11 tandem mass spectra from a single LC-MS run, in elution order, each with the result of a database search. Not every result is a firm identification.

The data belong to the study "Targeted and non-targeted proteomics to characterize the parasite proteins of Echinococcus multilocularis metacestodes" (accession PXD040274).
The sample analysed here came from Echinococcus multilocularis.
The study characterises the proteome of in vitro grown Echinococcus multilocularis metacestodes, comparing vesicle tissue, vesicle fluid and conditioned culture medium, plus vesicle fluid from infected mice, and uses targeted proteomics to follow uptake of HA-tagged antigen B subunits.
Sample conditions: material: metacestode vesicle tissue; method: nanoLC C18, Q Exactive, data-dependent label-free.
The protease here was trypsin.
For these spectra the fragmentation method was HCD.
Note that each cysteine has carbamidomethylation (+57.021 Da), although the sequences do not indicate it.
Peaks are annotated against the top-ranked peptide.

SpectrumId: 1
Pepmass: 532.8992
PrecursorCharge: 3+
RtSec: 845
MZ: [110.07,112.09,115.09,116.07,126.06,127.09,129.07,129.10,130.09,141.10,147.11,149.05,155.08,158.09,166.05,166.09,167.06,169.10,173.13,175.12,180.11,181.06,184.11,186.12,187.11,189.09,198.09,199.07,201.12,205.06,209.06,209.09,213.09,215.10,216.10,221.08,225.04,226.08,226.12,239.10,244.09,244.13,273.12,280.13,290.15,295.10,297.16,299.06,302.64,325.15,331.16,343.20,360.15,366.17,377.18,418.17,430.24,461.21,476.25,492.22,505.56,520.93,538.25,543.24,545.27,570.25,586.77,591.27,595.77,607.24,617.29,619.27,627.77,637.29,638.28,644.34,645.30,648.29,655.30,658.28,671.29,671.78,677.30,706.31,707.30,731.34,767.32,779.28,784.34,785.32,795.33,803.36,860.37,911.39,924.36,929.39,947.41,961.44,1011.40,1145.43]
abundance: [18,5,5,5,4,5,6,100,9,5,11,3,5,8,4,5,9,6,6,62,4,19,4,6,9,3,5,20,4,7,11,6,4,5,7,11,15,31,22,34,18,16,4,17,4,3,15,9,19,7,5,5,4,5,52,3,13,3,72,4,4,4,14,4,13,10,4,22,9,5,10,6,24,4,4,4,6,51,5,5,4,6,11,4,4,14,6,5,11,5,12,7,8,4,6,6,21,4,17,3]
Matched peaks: [(175.12, "y(1)"), (290.15, "y(2)"), (377.18, "y(3)"), (476.25, "y(4)"), (591.27, "y(5)"), (648.29, "y(6)"), (795.33, "y(7)"), (924.36, "y(8)"), (1011.40, "y(9)"), (570.25, "y(10)++"), (627.77, "y(11)++"), (677.30, "y(12)++"), (244.09, "b(2)"), (158.09, "y(1)-NH3"), (273.12, "y(2)-NH3"), (360.15, "y(3)-NH3"), (860.37, "y(8)-CH4SO"), (947.41, "y(9)-CH4SO"), (538.25, "y(10)-CH4SO++"), (595.77, "y(11)-CH4SO++"), (645.30, "y(12)-CH4SO++"), (226.08, "b(2)-H2O"), (325.15, "b(3)-H2O"), (655.30, "b(6)-H2O"), (784.34, "b(7)-H2O"), (785.32, "b(7)-NH3"), (216.10, "a(2)"), (331.16, "DKS internal"), (492.22, "KSEM(+15.99) internal"), (112.09, "imm. R-NH3")]
Best match: ENVDKSEM(+15.99)GDVSDR (near certain)
Modifications: oxidation on M8; Protein match: Polypeptide N-acetylgalactosaminyltransferase (EmuJ_001035700, A0A068YH42); Position in protein: 511-524; Precursor neutral mass: 1595.676 Da

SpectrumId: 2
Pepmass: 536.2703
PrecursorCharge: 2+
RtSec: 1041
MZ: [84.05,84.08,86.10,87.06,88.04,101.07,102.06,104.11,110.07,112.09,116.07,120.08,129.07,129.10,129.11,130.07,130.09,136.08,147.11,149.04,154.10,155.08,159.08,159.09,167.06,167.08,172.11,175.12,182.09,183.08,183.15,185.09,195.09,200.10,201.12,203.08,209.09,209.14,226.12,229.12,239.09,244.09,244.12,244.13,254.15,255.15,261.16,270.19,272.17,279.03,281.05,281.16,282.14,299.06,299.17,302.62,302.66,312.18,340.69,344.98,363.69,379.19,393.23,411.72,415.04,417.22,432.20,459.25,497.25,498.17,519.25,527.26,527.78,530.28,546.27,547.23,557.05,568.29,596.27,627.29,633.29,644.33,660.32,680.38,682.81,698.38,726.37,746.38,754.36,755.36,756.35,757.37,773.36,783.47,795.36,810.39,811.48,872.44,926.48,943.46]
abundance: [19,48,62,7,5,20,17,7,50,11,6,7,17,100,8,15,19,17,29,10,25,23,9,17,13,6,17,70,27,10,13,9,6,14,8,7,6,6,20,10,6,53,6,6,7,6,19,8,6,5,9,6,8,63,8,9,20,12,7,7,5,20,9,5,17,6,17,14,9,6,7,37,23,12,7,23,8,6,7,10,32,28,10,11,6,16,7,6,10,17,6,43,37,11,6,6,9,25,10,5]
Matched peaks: [(175.12, "y(1)"), (312.18, "y(2)"), (459.25, "y(3)"), (530.28, "y(4)"), (644.33, "y(5)"), (773.36, "y(6)"), (872.44, "y(7)"), (943.46, "y(8)"), (200.10, "b(2)"), (299.17, "b(3)"), (627.29, "y(5)-NH3"), (755.36, "y(6)-H2O"), (756.35, "y(6)-NH3"), (182.09, "b(2)-H2O"), (183.08, "b(2)-NH3"), (281.16, "b(3)-H2O"), (282.14, "b(3)-NH3"), (596.27, "b(6)-NH3"), (101.07, "a(1)"), (172.11, "a(2)"), (527.26, "p-H2O++"), (84.05, "imm. E-H2O"), (87.06, "imm. N"), (102.06, "imm. E"), (110.07, "imm. H"), (112.09, "imm. R-NH3"), (120.08, "imm. F"), (129.11, "imm. R")]
Best match: QAVENAFHR (near certain)
Modifications: none; Protein match: 3-phosphoinositide-dependent protein kinase 1 (EmuJ_000723900, A0A068Y576); Position in protein: 407-415; Precursor neutral mass: 1070.526 Da

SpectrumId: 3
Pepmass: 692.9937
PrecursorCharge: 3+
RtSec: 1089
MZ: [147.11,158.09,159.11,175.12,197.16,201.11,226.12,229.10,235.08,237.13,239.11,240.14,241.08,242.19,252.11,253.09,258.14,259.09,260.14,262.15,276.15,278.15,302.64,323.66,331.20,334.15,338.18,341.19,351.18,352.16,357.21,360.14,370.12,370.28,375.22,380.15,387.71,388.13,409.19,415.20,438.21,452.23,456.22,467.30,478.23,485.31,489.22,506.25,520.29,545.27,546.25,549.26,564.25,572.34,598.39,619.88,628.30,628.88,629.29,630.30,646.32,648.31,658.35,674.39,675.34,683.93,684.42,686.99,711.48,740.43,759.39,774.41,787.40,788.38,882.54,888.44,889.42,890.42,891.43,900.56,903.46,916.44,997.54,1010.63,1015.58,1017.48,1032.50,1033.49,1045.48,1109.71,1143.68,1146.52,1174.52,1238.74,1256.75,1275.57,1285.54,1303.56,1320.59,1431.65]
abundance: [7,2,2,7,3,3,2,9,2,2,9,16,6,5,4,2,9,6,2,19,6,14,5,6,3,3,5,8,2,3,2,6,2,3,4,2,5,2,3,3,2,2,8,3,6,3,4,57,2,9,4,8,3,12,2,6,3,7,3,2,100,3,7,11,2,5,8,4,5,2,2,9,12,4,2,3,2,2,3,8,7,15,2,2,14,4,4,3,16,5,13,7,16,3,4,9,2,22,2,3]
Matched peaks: [(175.12, "y(1)"), (262.15, "y(2)"), (478.23, "y(4)"), (549.26, "y(5)"), (646.32, "y(6)"), (323.66, "y(6)++"), (774.41, "y(7)"), (387.71, "y(7)++"), (903.46, "y(8)"), (452.23, "y(8)++"), (1032.50, "y(9)"), (545.27, "b(5)"), (658.35, "b(6)"), (787.40, "b(7)"), (916.44, "b(8)"), (1045.48, "b(9)"), (1174.52, "b(10)"), (1303.56, "b(11)"), (158.09, "y(1)-NH3"), (628.30, "y(6)-H2O"), (629.29, "y(6)-NH3"), (159.11, "a(2)"), (888.44, "a(8)"), (1017.48, "a(9)"), (1146.52, "a(10)"), (1275.57, "a(11)"), (686.99, "p-H2O+++"), (240.14, "EK-H2O internal"), (241.08, "EE-H2O internal"), (258.14, "EK internal"), (259.09, "EE internal"), (370.12, "EEE-H2O internal"), (388.13, "EEE internal")]
Best match: VSRSDLEEEEEKPASESR (near certain)
Modifications: none; Protein match: Eukaryotic translation elongation factor 1 (EmuJ_000113800, A0A087VYS3); Position in protein: 244-261; Precursor neutral mass: 2075.959 Da

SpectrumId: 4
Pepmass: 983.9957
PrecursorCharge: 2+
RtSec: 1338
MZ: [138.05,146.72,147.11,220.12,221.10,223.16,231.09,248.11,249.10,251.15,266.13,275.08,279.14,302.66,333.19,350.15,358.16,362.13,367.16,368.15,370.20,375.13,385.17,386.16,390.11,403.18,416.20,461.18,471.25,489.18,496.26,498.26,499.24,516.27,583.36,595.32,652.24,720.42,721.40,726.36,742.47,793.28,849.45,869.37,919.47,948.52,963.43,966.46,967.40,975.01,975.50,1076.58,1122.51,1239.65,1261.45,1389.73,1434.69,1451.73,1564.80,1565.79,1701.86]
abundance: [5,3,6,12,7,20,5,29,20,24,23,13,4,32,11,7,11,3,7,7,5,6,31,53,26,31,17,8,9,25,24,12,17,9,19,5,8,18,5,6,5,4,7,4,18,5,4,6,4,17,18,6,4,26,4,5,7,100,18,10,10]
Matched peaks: [(583.36, "y(5)"), (720.42, "y(6)"), (849.45, "y(7)"), (948.52, "y(8)"), (1076.58, "y(9)"), (1239.65, "y(10)"), (1451.73, "y(12)"), (726.36, "y(12)++"), (1564.80, "y(13)"), (1701.86, "y(14)"), (266.13, "b(2)"), (403.18, "b(3)"), (516.27, "b(4)"), (1434.69, "y(12)-NH3"), (248.11, "b(2)-H2O"), (249.10, "b(2)-NH3"), (385.17, "b(3)-H2O"), (386.16, "b(3)-NH3"), (498.26, "b(4)-H2O"), (499.24, "b(4)-NH3"), (595.32, "b(5)-H2O"), (975.01, "p-H2O++"), (975.50, "p-NH3++"), (223.16, "HL-CO internal"), (251.15, "HL internal")]
Best match: QHHLPDYQVEHPRPLT (near certain)
Modifications: none; Protein match: ATPase family AAA domain containing protein (EmuJ_000242000, A0A087W1Y9); Position in protein: 571-586; Precursor neutral mass: 1965.977 Da

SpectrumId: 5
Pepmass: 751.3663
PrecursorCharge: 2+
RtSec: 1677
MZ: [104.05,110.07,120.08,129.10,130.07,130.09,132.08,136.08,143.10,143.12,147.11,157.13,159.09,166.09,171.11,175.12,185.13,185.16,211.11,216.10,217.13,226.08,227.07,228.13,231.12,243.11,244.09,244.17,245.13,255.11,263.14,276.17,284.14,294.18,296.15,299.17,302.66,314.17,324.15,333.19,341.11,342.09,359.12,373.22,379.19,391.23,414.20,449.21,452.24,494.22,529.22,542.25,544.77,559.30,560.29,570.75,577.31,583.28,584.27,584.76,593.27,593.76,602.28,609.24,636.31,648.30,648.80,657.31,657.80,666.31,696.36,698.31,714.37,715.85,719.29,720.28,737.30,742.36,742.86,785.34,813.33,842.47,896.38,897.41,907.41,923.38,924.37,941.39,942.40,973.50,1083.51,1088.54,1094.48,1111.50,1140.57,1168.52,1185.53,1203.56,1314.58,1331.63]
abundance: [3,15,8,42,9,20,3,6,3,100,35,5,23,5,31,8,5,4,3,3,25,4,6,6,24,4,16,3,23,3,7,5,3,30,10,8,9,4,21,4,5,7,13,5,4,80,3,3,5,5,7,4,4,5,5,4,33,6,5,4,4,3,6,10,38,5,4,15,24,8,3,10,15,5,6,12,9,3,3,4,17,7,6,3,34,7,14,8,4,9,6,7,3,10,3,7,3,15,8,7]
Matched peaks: [(147.11, "y(1)"), (294.18, "y(2)"), (391.23, "y(3)"), (577.31, "y(4)"), (714.37, "y(5)"), (842.47, "y(6)"), (973.50, "y(7)"), (1088.54, "y(8)"), (544.77, "y(8)++"), (1203.56, "y(9)"), (602.28, "y(9)++"), (1331.63, "y(10)"), (666.31, "y(10)++"), (715.85, "y(11)++"), (171.11, "b(2)"), (299.17, "b(3)"), (414.20, "b(4)"), (529.22, "b(5)"), (1111.50, "b(9)"), (129.10, "y(1)-H2O"), (130.09, "y(1)-NH3"), (276.17, "y(2)-H2O"), (373.22, "y(3)-H2O"), (559.30, "y(4)-H2O"), (560.29, "y(4)-NH3"), (1185.53, "y(9)-H2O"), (593.27, "y(9)-H2O++"), (593.76, "y(9)-NH3++"), (1314.58, "y(10)-NH3"), (657.31, "y(10)-H2O++"), (657.80, "y(10)-NH3++"), (907.41, "b(8)-H2O"), (1094.48, "b(9)-NH3"), (143.12, "a(2)"), (1083.51, "a(9)"), (742.36, "p-H2O++"), (742.86, "p-NH3++"), (216.10, "QD-CO internal"), (217.13, "PF-CO internal"), (228.13, "VQ internal"), (244.09, "QD internal"), (245.13, "PF internal"), (284.14, "WP internal"), (296.15, "HW-CO internal"), (324.15, "HW internal"), (359.12, "QDD internal"), (452.24, "KHW internal"), (583.28, "MKHW internal"), (104.05, "imm. M"), (110.07, "imm. H"), (120.08, "imm. F"), (159.09, "imm. W")]
Best match: AVQDDMKHWPFK (near certain)
Modifications: none; Precursor neutral mass: 1500.718 Da

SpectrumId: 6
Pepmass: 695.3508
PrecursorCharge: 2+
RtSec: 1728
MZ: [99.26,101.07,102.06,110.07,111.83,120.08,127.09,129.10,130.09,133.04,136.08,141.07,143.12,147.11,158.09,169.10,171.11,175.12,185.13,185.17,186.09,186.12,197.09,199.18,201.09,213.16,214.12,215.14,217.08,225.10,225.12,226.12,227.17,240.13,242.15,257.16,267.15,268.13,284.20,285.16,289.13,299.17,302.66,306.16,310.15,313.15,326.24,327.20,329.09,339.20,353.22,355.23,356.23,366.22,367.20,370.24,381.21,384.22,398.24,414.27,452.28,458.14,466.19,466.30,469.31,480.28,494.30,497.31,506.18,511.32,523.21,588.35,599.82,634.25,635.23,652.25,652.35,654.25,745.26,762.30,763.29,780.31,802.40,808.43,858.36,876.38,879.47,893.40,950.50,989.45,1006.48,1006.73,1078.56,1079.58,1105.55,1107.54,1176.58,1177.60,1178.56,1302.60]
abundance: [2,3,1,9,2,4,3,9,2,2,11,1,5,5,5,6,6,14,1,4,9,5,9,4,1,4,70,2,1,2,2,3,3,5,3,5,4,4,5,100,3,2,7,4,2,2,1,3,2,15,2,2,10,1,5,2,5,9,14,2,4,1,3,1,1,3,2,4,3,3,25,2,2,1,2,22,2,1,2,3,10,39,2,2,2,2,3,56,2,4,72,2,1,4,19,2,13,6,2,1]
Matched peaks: [(175.12, "y(1)"), (306.16, "y(2)"), (466.19, "y(3)"), (523.21, "y(4)"), (652.25, "y(5)"), (780.31, "y(6)"), (893.40, "y(7)"), (1006.48, "y(8)"), (1105.55, "y(9)"), (1176.58, "y(10)"), (214.12, "b(2)"), (285.16, "b(3)"), (384.22, "b(4)"), (497.31, "b(5)"), (158.09, "y(1)-NH3"), (289.13, "y(2)-NH3"), (506.18, "y(4)-NH3"), (634.25, "y(5)-H2O"), (635.23, "y(5)-NH3"), (762.30, "y(6)-H2O"), (763.29, "y(6)-NH3"), (989.45, "y(8)-NH3"), (197.09, "b(2)-NH3"), (267.15, "b(3)-H2O"), (268.13, "b(3)-NH3"), (366.22, "b(4)-H2O"), (367.20, "b(4)-NH3"), (480.28, "b(5)-NH3"), (186.12, "a(2)"), (257.16, "a(3)"), (356.23, "a(4)"), (143.12, "AV-CO internal"), (171.11, "AV internal"), (185.17, "VL-CO internal"), (186.09, "NA internal"), (199.18, "LL-CO internal"), (213.16, "VL internal"), (227.17, "LL internal"), (242.15, "LQ internal"), (284.20, "AVL internal"), (326.24, "VLL internal"), (355.23, "LLQ internal"), (398.24, "NAVL internal"), (101.07, "imm. Q"), (102.06, "imm. E"), (133.04, "imm. C(cam)")]
Best match: VNAVLLQEGCMR (near certain)
Modifications: only the fixed ones; Protein match: GMP synthase (glutamine-hydrolyzing) (EmuJ_001198000, A0A068XUU5); Position in protein: 625-636; Precursor neutral mass: 1388.687 Da

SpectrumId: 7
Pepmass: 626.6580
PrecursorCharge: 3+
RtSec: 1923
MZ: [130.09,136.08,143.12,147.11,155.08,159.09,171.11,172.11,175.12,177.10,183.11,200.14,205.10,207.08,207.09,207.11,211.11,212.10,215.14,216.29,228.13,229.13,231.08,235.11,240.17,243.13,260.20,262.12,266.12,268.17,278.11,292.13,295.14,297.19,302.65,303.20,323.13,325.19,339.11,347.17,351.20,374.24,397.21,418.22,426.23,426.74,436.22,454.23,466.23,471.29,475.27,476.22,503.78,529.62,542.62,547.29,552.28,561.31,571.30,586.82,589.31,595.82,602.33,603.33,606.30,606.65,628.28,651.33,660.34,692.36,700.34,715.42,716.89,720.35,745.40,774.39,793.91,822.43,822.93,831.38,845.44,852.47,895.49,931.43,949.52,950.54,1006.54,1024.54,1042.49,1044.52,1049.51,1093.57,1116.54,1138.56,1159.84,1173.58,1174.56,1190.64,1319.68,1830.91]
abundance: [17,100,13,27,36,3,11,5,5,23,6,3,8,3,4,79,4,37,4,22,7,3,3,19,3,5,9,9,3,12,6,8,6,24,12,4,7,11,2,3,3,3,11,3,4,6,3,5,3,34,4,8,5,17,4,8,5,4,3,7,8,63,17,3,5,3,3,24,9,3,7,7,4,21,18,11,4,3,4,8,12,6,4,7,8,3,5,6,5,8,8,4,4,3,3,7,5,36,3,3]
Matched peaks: [(147.11, "y(1)"), (260.20, "y(2)"), (374.24, "y(3)"), (471.29, "y(4)"), (602.33, "y(5)"), (715.42, "y(6)"), (852.47, "y(7)"), (426.74, "y(7)++"), (949.52, "y(8)"), (475.27, "y(8)++"), (1006.54, "y(9)"), (503.78, "y(9)++"), (1093.57, "y(10)"), (547.29, "y(10)++"), (1190.64, "y(11)"), (595.82, "y(11)++"), (1319.68, "y(12)"), (660.34, "y(12)++"), (716.89, "y(13)++"), (745.40, "y(14)++"), (793.91, "y(15)++"), (529.62, "y(15)+++"), (822.43, "y(16)++"), (235.11, "b(2)"), (292.13, "b(3)"), (130.09, "y(1)-NH3"), (586.82, "y(11)-H2O++"), (651.33, "y(12)-H2O++"), (207.11, "a(2)"), (143.12, "GL-CO internal"), (155.08, "GP internal"), (171.11, "GL internal"), (200.14, "NL-CO internal"), (212.10, "PN internal"), (215.14, "LE-CO internal"), (228.13, "NL internal"), (243.13, "LE internal"), (268.17, "PGL internal"), (325.19, "PNL internal"), (397.21, "PGLE internal"), (476.22, "PSGPH internal"), (589.31, "PSGPHL internal"), (136.08, "imm. Y"), (822.93, "y(16)++ iso1")]
Best match: AYGPGLEPSGPHLMPNLK (near certain)
Modifications: none; Protein match: Filamin (EmuJ_000859700, A0A068YFL8); Position in protein: 969-986; Precursor neutral mass: 1876.952 Da

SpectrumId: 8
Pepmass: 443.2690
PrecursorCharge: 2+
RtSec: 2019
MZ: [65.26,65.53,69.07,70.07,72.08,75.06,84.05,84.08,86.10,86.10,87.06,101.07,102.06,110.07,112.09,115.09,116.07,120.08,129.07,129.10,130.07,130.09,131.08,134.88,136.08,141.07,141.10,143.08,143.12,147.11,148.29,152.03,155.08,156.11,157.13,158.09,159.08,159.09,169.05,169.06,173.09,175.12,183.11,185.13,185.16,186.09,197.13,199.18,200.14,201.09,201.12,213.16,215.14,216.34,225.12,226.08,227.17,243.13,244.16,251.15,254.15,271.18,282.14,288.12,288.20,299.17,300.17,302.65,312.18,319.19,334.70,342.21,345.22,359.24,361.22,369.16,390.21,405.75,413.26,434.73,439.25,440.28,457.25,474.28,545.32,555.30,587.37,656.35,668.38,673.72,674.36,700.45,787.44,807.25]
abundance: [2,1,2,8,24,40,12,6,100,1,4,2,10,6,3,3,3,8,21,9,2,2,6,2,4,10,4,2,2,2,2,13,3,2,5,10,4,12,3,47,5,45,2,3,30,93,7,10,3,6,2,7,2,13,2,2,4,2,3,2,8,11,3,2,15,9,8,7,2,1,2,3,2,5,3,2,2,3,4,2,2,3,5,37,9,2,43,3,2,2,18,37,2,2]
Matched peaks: [(175.12, "y(1)"), (288.20, "y(2)"), (474.28, "y(3)"), (587.37, "y(4)"), (700.45, "y(5)"), (186.09, "b(2)"), (299.17, "b(3)"), (457.25, "y(3)-NH3"), (169.06, "b(2)-NH3"), (282.14, "b(3)-NH3"), (158.09, "a(2)"), (271.18, "a(3)"), (199.18, "IL-CO internal"), (227.17, "IL internal"), (300.17, "LW internal"), (413.26, "ILW internal"), (84.05, "imm. Q-NH3"), (86.10, "imm. L/I"), (101.07, "imm. Q"), (112.09, "imm. R-NH3"), (159.09, "imm. W")]
Best match: GQILWLR (likely); or GQILWIR (long shot)
The sequence fits with Ile and with Leu.
Precursor neutral mass: 884.523 Da

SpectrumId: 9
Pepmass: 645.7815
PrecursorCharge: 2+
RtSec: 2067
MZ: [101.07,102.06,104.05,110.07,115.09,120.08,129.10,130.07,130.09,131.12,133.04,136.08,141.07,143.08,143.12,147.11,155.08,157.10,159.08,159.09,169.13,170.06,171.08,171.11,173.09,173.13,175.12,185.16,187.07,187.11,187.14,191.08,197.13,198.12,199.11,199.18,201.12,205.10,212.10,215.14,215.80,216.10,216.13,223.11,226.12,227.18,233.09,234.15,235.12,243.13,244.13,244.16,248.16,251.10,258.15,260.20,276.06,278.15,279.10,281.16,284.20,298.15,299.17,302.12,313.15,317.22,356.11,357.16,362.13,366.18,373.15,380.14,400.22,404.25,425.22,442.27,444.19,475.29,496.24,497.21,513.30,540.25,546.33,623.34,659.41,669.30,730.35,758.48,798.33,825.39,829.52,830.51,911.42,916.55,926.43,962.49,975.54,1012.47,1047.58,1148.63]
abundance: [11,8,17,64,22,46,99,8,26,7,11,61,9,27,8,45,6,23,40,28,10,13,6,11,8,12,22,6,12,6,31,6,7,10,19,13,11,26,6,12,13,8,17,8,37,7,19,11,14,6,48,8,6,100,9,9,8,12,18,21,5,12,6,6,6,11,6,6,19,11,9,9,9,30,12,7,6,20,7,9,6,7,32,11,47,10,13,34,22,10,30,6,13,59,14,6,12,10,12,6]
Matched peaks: [(147.11, "y(1)"), (278.15, "y(2)"), (425.22, "y(3)"), (540.25, "y(4)"), (669.30, "y(5)"), (798.33, "y(6)"), (911.42, "y(7)"), (1012.47, "y(8)"), (279.10, "b(2)"), (380.14, "b(3)"), (129.10, "y(1)-H2O"), (130.09, "y(1)-NH3"), (362.13, "b(3)-H2O"), (251.10, "a(2)"), (102.06, "imm. E"), (104.05, "imm. M"), (120.08, "imm. F"), (136.08, "imm. Y")]
Best match: DYTIEEDFMK (near certain)
Modifications: none; Protein match: 26s protease regulatory subunit s10b (EmuJ_000440700, A0A068XY68); Position in protein: 367-376; Precursor neutral mass: 1289.548 Da
Further peaks fit a co-eluting peptide: AATMSAVLAASGIK (2+), giving b(2) 143.08, b(3) 244.13, y(2) 260.20, y(3) 317.22, y(4) 404.25, y(5) 475.29, y(6) 546.33, y(7) 659.41, y(8) 758.48, y(10) 916.55, y(11) 1047.58, y(12) 1148.63

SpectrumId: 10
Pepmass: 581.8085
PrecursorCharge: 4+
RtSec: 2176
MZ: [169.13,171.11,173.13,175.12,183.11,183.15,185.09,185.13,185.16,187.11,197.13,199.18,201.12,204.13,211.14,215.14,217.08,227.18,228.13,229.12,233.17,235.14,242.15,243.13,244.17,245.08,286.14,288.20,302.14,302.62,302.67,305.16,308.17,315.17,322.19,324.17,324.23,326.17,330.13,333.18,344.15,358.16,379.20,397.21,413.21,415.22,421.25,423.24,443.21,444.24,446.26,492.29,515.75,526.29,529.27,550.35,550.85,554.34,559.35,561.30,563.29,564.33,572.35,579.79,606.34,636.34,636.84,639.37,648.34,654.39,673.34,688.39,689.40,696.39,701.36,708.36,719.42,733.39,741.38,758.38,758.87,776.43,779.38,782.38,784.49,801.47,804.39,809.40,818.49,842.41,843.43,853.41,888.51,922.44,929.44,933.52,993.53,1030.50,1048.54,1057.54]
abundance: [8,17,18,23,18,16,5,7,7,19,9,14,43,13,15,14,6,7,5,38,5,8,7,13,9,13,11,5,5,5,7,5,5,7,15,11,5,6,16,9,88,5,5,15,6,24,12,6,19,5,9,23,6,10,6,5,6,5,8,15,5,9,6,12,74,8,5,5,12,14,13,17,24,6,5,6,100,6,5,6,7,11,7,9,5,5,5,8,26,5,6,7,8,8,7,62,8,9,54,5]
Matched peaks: [(689.40, "y(6)"), (776.43, "y(7)"), (305.16, "y(8)+++"), (1057.54, "y(10)"), (529.27, "y(10)++"), (579.79, "y(11)++"), (636.34, "y(12)++"), (758.38, "y(14)++"), (843.43, "y(16)++"), (201.12, "b(2)"), (413.21, "b(4)"), (526.29, "b(5)"), (639.37, "b(6)"), (696.39, "b(7)"), (183.11, "b(2)-H2O"), (809.40, "b(16)-H2O++"), (173.13, "a(2)"), (758.87, "y(14)++ iso1")]
Best match: LSDPLIGLDELTSGHSPSTTRK (very likely)
Modifications: none; Protein match: Reticulocalbin-3 (EmuJ_000245300, A0A087W263); Position in protein: 45-66; Precursor neutral mass: 2323.205 Da
Further peaks fit a co-eluting peptide: IDDVINAVRF (2+), giving b(2) 229.12, y(2) 322.19, b(3) 344.15, y(3) 421.25, b(4) 443.21, y(4) 492.29, y(5) 606.34, y(6) 719.42, b(7) 741.38, y(7) 818.49, y(8) 933.52, y(9) 1048.54

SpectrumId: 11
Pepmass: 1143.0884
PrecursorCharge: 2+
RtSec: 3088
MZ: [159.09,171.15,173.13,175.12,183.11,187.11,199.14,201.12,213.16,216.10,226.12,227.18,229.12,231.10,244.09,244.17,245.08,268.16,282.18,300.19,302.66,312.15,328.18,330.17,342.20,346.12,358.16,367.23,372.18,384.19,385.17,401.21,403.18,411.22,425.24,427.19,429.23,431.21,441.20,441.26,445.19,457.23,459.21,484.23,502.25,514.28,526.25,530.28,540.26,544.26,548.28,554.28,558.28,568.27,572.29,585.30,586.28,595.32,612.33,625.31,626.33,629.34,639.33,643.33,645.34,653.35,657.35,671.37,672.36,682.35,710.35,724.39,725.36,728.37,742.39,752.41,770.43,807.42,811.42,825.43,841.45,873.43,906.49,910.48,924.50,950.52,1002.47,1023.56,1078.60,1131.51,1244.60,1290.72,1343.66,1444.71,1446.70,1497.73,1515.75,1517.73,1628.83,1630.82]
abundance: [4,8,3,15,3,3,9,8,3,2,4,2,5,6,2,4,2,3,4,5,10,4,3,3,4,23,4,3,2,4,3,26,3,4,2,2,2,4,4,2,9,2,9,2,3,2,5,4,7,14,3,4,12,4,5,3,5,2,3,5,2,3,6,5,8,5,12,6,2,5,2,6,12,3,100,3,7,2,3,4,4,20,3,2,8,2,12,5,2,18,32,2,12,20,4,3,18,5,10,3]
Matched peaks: [(175.12, "y(1)"), (401.21, "y(3)"), (548.28, "y(4)"), (645.34, "y(5)"), (742.39, "y(6)"), (873.43, "y(7)"), (1002.47, "y(8)"), (1131.51, "y(9)"), (1244.60, "y(10)"), (1343.66, "y(11)"), (1444.71, "y(12)"), (1515.75, "y(13)"), (1628.83, "y(14)"), (199.14, "b(2)"), (300.19, "b(3)"), (429.23, "b(4)"), (544.26, "b(5)"), (657.35, "b(6)"), (770.43, "b(7)"), (841.45, "b(8)"), (384.19, "y(3)-NH3"), (530.28, "y(4)-H2O"), (724.39, "y(6)-H2O"), (725.36, "y(6)-NH3"), (1497.73, "y(13)-H2O"), (282.18, "b(3)-H2O"), (411.22, "b(4)-H2O"), (526.25, "b(5)-H2O"), (639.33, "b(6)-H2O"), (752.41, "b(7)-H2O"), (924.50, "b(9)-H2O"), (1023.56, "b(10)-H2O"), (171.15, "a(2)"), (173.13, "VT-CO internal"), (183.11, "VT-H2O internal"), (201.12, "VT internal"), (213.16, "VL internal"), (227.18, "IL internal"), (229.12, "DI internal"), (231.10, "TE internal"), (245.08, "ED internal"), (312.15, "VTE-H2O internal"), (330.17, "VTE internal"), (342.20, "DIL internal"), (346.12, "TED internal"), (358.16, "EDI internal"), (445.19, "VTED internal"), (459.21, "TEDI internal"), (568.27, "PPFPE internal")]
Best match: VVTEDILATVLEEMPPFPER (near certain)
Modifications: none; Protein match: AP-2 complex subunit alpha (EmuJ_001050200, A0A068YKU8); Position in protein: 588-607; Precursor neutral mass: 2284.162 Da